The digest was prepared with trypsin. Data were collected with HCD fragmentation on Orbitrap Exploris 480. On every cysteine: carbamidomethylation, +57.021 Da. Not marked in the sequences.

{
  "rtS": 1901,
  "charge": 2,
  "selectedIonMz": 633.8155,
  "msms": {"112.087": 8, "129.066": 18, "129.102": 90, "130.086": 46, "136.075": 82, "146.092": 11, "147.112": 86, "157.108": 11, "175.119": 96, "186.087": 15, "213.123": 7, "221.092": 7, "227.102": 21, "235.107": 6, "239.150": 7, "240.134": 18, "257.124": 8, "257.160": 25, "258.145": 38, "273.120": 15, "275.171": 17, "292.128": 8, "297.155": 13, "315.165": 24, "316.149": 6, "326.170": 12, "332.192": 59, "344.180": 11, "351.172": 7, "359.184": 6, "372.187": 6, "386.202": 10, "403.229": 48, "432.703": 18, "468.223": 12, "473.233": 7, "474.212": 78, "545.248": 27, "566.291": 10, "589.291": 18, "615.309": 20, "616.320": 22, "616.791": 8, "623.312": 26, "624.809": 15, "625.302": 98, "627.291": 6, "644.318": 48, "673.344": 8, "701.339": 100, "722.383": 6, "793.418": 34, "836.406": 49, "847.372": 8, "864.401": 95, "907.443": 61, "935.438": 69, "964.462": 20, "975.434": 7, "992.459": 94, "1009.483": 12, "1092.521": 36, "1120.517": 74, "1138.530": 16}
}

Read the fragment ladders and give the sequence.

The precursor at m/z 633.8155 with charge 2+ has a neutral mass of 1265.616 Da.

y ions, from the C-terminus, starting at water plus a proton (19.018):
y1 147.112: +128.094 = K
y2 275.171: +128.059 = Q
y3 332.192: +57.021 = G
y4 403.229: +71.037 = A
y5 566.291: +163.062 = Y
y6 623.312: +57.021 = G
y7 722.383: +99.071 = V
y8 793.418: +71.035 = A
From the final y ion to the full peptide (MH+): 473.21 = unidentified residues

From the N-terminus, the b series, with one proton (1.007) as its origin:
b(n) 359.184: +358.177 = unidentified residues
b(n) 474.212: +115.028 = D
b(n) 545.248: +71.036 = A
b(n) 644.318: +99.070 = V
b(n) 701.339: +57.021 = G
b(n) 864.401: +163.062 = Y
b(n) 935.438: +71.037 = A
b(n) 992.459: +57.021 = G
b(n) 1120.517: +128.058 = Q
Spacing between the final b ion and MH+ minus water: 128.10 = K

Combined: <gap 358.177>DAVGYAGQK. These steps give only the mass of each gap.

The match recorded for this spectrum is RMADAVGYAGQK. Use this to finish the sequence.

358.177 Da is RMA, whose residues add up to 358.179.
Peptide mass: 1265.619 Da (calculated).

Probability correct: 0.99
Annotated peaks:
  112.087 Imm-R-NH3
  129.066 AG internal
  129.102 y1-H2O
  130.086 y1-NH3
  136.075 Imm-Y
  147.112 y1
  186.087 GQ internal
  221.092 GY internal
  235.107 YA internal
  257.124 AGQ internal
  257.160 y2-H2O
  258.145 y2-NH3
  275.171 y2
  292.128 GYA internal
  315.165 y3-NH3
  332.192 y3
  351.172 b7++
  359.184 b3
  386.202 y4-NH3
  403.229 y4
  432.703 b8++
  468.223 b9++
  474.212 b4
  545.248 b5
  566.291 y5
  616.320 a6
  623.312 y6
  624.809 prec-H2O++
  625.302 prec-NH3++
  627.291 b6-NH3
  644.318 b6
  673.344 a7
  701.339 b7
  722.383 y7
  793.418 y8
  836.406 a8
  847.372 b8-NH3
  864.401 b8
  907.443 a9
  935.438 b9
  964.462 a10
  975.434 b10-NH3
  992.459 b10
  1092.521 y11-H2O
  1120.517 b11